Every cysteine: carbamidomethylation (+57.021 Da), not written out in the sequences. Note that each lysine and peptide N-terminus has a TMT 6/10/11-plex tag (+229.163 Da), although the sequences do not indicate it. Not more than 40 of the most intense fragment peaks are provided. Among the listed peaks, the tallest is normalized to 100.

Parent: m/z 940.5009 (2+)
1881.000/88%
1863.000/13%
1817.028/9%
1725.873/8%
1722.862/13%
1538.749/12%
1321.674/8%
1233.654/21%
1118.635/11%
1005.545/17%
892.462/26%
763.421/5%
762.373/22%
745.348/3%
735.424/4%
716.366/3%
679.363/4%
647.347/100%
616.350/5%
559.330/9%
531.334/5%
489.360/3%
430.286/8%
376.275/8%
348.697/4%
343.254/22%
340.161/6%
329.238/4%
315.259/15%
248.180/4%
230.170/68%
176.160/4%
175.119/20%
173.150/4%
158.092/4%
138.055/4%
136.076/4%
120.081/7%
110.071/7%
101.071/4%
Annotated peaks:
* 101.071 = imm. Q
* 120.081 = imm. F
* 158.092 = y1-NH3
* 175.119 = y1
* 230.170 = intact tag
* 315.259 = a1
* 343.254 = b1
* 430.286 = b2
* 531.334 = a3
* 559.330 = b3
* 616.350 = b4
* 647.347 = y6
* 735.424 = a5
* 745.348 = y7-NH3
* 762.373 = y7
* 763.421 = b5
* 892.462 = b6
* 1005.545 = b7
* 1118.635 = b8
* 1233.654 = b9
* 1321.674 = y12
Top candidate: ISEGFELLN[+0.9840]SGQSIR (99%)
Calculated mass: 1878.9890 Da; Precursor error: -0.9 ppm; Explained intensity: 66%; Backbone bonds with an ion: 10 of 14

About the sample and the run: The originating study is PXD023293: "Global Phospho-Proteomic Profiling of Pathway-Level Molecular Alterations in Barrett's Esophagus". Sample: Homo sapiens. Experimental condition: material: esophageal biopsy; multiplexed: Barrett's esophagus, paired adjacent normal and non-Barrett's control biopsies. Protease: trypsin. Instrument | Q Exactive HF-X. Processing: isotope clusters collapsed and converted to charge 1; other peaks left as measured.